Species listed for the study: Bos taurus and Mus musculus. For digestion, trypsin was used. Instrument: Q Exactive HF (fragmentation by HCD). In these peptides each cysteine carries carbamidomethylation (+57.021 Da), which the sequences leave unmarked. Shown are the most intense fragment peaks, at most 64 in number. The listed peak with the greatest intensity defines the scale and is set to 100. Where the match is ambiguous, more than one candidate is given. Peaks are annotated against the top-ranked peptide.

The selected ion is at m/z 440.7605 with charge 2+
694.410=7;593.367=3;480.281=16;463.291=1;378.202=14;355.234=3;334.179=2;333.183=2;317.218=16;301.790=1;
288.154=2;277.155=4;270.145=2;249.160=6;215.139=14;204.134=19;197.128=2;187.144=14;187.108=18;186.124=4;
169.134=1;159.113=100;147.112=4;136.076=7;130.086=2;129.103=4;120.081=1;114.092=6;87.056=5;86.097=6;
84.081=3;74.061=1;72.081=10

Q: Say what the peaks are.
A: 72.081 Imm-V, 74.061 Imm-T, 84.081 Imm-K-NH3, 86.097 Imm-L/I, 129.103 y1-H2O, 130.086 y1-NH3, 136.076 Imm-Y, 147.112 y1, 159.113 a2, 186.124 y2-H2O, 187.108 b2, 187.144 int(TI-CO), 197.128 int(TI-H2O), 204.134 y2, 215.139 int(TI), 249.160 int(IY-CO), 270.145 b3-H2O, 277.155 int(IY), 288.154 b3, 317.218 y3, 378.202 int(TIY), 480.281 y4, 593.367 y5, 694.410 y6

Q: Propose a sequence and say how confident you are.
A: SVTIYLGK, probability 99%

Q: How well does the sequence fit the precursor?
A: The mass error is -0.1 ppm, as the calculated m/z is 440.7606.